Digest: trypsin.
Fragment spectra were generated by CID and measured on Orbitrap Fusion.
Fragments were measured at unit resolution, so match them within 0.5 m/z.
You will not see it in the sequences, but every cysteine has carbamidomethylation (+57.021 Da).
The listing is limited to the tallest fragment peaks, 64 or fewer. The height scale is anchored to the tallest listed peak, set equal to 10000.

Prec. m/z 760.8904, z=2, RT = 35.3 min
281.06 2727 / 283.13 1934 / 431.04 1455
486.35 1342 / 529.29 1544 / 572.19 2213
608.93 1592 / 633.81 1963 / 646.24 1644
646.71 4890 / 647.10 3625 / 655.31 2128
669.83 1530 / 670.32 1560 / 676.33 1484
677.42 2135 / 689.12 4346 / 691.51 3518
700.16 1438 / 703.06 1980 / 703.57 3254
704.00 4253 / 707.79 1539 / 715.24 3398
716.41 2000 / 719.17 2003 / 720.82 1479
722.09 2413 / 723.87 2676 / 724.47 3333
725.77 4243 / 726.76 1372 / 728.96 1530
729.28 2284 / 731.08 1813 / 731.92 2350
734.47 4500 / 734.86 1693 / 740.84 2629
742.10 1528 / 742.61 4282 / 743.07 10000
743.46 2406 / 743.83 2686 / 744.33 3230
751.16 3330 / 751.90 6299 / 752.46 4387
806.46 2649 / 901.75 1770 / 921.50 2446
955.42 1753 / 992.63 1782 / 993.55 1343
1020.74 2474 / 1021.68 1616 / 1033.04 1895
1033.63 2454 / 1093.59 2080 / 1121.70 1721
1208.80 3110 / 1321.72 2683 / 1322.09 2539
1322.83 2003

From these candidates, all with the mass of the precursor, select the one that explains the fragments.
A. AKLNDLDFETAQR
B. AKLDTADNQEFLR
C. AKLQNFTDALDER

AKLDTADNQEFLR, choice B.

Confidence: 0.99
Annotation: 529.29 [b(5)+]; 715.24 [b(7)+]; 716.41 [b(7)+ isotope]; 725.77 [y(12)++]; 751.90 [parent-H2O++]; 806.46 [y(6)+]; 921.50 [y(7)+]; 992.63 [y(8)+]; 993.55 [y(8)+ isotope]; 1093.59 [y(9)+]; 1208.80 [y(10)+]; 1321.72 [y(11)+]